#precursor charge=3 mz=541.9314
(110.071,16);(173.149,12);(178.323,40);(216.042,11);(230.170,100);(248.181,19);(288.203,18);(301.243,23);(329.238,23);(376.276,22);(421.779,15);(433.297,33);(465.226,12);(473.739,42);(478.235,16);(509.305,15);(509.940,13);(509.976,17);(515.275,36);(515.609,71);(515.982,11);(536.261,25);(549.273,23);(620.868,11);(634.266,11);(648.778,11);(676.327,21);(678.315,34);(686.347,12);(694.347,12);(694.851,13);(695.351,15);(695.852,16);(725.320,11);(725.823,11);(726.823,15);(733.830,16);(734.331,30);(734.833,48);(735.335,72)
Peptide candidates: {"[+229.1629]-VC[+45.9877]AENRY[+79.9663]GK[+229.1629]": "secure, 99%"}
Elemental formula: C60[13C]8H113N16[15N]2O21PS2
Precursor error: +0.5 ppm
Protein: Titin (Ttn, A2ASS6)
Residues: 27350-27358
Peaks accounted for: 376.276 (y1), 433.297 (y2), 676.327 (y3), 473.739 (y5++), 329.238 (b1), 478.235 (b2), 549.273 (b3), 678.315 (b4), 465.226 (y5-NH3++), 301.243 (a1), 536.261 (prec-NH3+++), 216.042 (immonium Y(ph)), 230.170 (intact tag)

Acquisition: This one is from Mus musculus. Conditions of this sample: strain: C57BL/6J; material: quadriceps muscle; extract: TiO2 phosphopeptide enrichment (acetyl-lysine flow-through); sex: male; mixed groups: young, aged, aged + Corylin, pooled reference. The enzyme used for digestion was trypsin. Measured on Orbitrap Fusion Lumos.